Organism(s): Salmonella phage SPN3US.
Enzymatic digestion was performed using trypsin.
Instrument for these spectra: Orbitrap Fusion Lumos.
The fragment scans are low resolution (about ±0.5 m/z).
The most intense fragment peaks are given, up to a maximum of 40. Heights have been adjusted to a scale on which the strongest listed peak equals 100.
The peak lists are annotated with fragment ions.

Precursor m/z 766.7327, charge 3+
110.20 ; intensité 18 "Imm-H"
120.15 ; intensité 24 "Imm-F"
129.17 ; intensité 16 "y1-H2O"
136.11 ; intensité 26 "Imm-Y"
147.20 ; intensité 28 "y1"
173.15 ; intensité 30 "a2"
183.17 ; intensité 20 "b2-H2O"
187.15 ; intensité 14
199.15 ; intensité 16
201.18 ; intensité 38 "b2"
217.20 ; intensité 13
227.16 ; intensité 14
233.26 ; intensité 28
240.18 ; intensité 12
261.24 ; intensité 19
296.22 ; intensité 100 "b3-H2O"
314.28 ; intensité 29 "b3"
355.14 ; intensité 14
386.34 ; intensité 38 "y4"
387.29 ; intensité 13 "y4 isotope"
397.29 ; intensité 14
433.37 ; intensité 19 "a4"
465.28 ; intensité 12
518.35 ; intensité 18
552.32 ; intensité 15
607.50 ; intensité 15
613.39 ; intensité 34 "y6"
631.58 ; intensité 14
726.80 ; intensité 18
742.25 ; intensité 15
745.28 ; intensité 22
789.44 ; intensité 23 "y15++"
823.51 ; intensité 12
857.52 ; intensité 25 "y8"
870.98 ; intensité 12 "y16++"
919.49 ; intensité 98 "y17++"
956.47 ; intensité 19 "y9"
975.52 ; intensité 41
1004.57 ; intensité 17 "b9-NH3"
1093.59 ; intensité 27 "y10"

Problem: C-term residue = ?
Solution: Lysine (K)

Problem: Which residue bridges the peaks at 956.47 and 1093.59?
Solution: The interval measures 137.12 and matches histidine (H), residue mass 137.06.

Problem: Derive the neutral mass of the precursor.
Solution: With 1.00728 as the proton mass, (m/z − 1.00728) × 3 = 2297.176 Da.

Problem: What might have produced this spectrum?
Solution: LSLFPYGNEAIHVDELNPAAK
Confidence: near certain, 99%
Not ruled out: none

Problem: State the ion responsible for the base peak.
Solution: m/z 296.22: b3-H2O, the first 3 residues (LSL), charge 1+ after loss of water.